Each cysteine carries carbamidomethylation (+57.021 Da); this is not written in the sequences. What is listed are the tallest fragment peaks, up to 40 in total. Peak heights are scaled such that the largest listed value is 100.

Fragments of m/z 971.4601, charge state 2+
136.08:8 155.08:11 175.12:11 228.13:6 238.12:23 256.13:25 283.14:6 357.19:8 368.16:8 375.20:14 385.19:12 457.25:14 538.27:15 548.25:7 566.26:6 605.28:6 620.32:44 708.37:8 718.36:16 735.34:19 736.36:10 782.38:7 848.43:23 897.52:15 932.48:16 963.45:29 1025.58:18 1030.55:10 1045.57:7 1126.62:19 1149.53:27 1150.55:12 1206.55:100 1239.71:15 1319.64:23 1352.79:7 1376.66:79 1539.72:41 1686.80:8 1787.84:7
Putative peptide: GPTFYGLGWDIDYGGPAR 99%
Precursor error: -0.0 ppm
Intensity explained: 80%
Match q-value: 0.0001
Stretches of unproven order: G1-P2, G14-A17
Annotated peaks: 175.12 y1; 457.25 y5; 620.32 y6; 735.34 y7; 848.43 y8; 963.45 y9; 1149.53 y10; 1206.55 y11; 1319.64 y12; 1376.66 y13; 1539.72 y14; 1686.80 y15; 1787.84 y16; 155.08 b2; 256.13 b3; 566.26 b5; 736.36 b7; 238.12 b3-H2O; 385.19 b4-H2O; 548.25 b5-H2O; 605.28 b6-H2O; 718.36 b7-H2O; 228.13 a3; 538.27 a5; 708.37 a7; 357.19 internal LGW; 368.16 internal FYG; 136.08 imm. Y

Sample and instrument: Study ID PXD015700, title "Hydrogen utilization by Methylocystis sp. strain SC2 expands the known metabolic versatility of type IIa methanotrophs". Species sampled: Methylocystis hydrogenophila. Proteolysis was carried out with trypsin. Instrument of acquisition: Q Exactive.